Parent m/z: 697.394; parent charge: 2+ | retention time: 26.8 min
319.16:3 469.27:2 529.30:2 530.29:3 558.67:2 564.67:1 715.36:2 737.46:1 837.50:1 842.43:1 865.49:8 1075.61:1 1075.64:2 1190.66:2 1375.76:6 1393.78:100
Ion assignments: {"y3 +DGK": 319.16, "y5 +PI": 529.30, "y7 +GE": 715.36, "b8": 865.49, "b10 +PI": 1075.64, "b11 +D": 1190.66, "a8": 837.50, "parent": 1393.78}
Peptide: RVVNPLGEPIDGK (0.80)

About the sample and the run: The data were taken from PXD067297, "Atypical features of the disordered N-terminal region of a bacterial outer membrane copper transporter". Taxon: Caulobacter vibrioides NA1000. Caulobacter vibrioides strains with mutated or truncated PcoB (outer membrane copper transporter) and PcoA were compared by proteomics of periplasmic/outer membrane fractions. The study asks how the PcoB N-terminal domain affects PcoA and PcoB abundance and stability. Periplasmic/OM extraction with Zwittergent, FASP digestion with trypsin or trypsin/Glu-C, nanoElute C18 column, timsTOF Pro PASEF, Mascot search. The sample: strain: NA1000; medium: PYE. Enzyme used for proteolysis: trypsin. Instrument for these spectra: timsTOF Pro.